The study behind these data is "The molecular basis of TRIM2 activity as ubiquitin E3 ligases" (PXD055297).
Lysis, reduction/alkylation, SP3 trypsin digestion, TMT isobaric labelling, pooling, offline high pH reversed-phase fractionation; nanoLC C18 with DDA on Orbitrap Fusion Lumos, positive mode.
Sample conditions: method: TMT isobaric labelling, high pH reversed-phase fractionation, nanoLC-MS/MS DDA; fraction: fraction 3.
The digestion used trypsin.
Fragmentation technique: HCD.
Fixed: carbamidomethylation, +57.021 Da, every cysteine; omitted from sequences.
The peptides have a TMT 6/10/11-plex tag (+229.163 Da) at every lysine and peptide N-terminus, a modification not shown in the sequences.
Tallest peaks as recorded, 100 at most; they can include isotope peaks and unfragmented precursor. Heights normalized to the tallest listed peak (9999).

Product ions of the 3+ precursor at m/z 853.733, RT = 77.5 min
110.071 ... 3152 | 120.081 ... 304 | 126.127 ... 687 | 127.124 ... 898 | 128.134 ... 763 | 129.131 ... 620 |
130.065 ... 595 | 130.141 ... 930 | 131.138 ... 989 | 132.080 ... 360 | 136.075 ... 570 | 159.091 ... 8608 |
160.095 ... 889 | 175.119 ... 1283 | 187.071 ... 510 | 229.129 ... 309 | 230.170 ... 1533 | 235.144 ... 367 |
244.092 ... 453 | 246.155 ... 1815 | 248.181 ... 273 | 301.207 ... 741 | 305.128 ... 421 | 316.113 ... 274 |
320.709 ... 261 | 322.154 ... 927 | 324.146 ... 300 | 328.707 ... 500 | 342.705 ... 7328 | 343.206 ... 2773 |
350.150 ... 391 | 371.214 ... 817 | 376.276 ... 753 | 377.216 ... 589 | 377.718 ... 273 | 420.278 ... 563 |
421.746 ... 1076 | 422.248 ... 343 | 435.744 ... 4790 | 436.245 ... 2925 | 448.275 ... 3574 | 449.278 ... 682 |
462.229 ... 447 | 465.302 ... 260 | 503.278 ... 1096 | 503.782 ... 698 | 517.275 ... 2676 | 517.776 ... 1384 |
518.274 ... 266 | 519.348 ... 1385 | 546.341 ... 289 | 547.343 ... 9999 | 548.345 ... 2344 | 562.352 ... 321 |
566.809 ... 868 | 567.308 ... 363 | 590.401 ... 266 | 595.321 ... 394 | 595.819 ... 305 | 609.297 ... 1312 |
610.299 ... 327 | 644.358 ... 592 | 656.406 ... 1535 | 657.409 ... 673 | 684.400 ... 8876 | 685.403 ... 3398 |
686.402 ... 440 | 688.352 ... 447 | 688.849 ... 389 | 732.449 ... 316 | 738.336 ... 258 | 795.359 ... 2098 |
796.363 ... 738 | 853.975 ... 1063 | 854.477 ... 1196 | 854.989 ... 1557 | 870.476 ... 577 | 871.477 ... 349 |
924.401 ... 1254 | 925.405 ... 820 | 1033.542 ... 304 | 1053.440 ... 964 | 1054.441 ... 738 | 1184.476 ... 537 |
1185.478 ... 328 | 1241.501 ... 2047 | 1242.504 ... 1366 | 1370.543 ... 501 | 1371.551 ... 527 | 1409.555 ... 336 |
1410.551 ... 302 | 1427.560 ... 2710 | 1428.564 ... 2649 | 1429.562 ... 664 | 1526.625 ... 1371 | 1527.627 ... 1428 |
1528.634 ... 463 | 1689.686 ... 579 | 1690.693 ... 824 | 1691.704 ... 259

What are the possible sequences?
AFVHWYVGEGMEEGEFSEAR 0.99

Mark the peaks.
110.071 -> immonium H; 120.081 -> immonium F; 126.127 -> tag reporter; 127.124 -> tag reporter; 128.134 -> tag reporter; 129.131 -> tag reporter; 130.141 -> tag reporter; 131.138 -> tag reporter; 136.075 -> immonium Y; 159.091 -> immonium W; 160.095 -> immonium W M+1; 175.119 -> y1; 187.071 -> internal-GE; 229.129 -> y2-NH3; 230.170 -> tag ion; 244.092 -> internal-GEG; 246.155 -> y2; 301.207 -> b1; 316.113 -> internal-EEG; 322.154 -> internal-WY-CO; 324.146 -> internal-HW; 342.705 -> b4++; 343.206 -> b4++ M+1; 350.150 -> internal-WY; 420.278 -> a2; 435.744 -> b5++; 436.245 -> b5++ M+1; 448.275 -> b2; 449.278 -> b2 M+1; 462.229 -> y4; 517.275 -> b6++; 517.776 -> b6++ M+1; 518.274 -> b6++ M+2; 519.348 -> a3; 547.343 -> b3; 548.345 -> b3 M+1; 566.809 -> b7++; 567.308 -> b7++ M+1; 595.321 -> b8++; 595.819 -> b8++ M+1; 609.297 -> y5; 610.299 -> y5 M+1; 656.406 -> a4; 657.409 -> a4 M+1; 684.400 -> b4; 685.403 -> b4 M+1; 686.402 -> b4 M+2; 688.352 -> b10++; 688.849 -> b10++ M+1; 738.336 -> y6; 795.359 -> y7; 796.363 -> y7 M+1; 870.476 -> b5; 871.477 -> b5 M+1; 924.401 -> y8; 925.405 -> y8 M+1; 1033.542 -> b6; 1053.440 -> y9; 1054.441 -> y9 M+1; 1184.476 -> y10; 1185.478 -> y10 M+1; 1241.501 -> y11; 1242.504 -> y11 M+1; 1370.543 -> y12; 1371.551 -> y12 M+1; 1409.555 -> y13-H2O; 1410.551 -> y13-H2O M+1; 1427.560 -> y13; 1428.564 -> y13 M+1; 1429.562 -> y13 M+2; 1526.625 -> y14; 1527.627 -> y14 M+1; 1528.634 -> y14 M+2; 1689.686 -> y15; 1690.693 -> y15 M+1; 1691.704 -> y15 M+2

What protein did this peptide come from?
Tubulin alpha-1A chain (TUBA1A, Q71U36, Homo sapiens), residues 403 to 422 (not unique: other genes encoding it, 9).